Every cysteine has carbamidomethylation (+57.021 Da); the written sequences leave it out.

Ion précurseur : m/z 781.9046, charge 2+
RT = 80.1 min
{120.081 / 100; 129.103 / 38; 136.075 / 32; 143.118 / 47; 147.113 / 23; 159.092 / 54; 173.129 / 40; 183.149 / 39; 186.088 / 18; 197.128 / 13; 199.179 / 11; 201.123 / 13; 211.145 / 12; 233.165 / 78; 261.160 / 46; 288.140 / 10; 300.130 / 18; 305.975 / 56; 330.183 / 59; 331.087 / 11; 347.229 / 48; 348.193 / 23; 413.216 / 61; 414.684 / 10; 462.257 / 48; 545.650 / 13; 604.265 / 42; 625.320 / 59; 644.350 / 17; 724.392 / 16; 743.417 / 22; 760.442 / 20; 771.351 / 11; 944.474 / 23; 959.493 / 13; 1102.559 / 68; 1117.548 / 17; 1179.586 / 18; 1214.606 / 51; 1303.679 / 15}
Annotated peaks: 147.113 is y1 +K, 347.229 is y3 +SI, 462.257 is y4 +N[Deamidated], 625.320 is y5 +Y, 724.392 is y6 +V, 944.474 is y8 +GY, 261.160 is b2 +LF, 348.193 is b3 +S, 129.103 is y1-H2O, 330.183 is b3-H2O, 233.165 is a2, 173.129 is internal SI-CO, 201.123 is internal SI, 120.081 is immonium F, 136.075 is immonium Y
Peptide candidates:
1. LFSIGTGYVYN[Deamidated]SIK [confident]
Modifications: deamidation on N11
Elemental formula: C74H111N15O22
Monoisotopic mass: 1561.8028 Da
Backbone bonds with an ion: 8 of 13
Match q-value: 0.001
Protein: Acyl transferase/acyl hydrolase/lysophospholipase (CD630_21670, Q185V6)
Species: Clostridioides difficile
Residues whose order the peaks leave open: L1-F2, I4-T6, G7-Y8, S12-I13

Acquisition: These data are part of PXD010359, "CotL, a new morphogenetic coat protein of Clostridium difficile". The sample derives from Clostridioides difficile 630. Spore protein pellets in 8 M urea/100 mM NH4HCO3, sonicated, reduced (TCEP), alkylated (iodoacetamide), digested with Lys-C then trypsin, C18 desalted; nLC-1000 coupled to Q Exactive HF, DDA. The protease here was trypsin. Mass spectrometer: Q Exactive HF. Fragmentation method: HCD.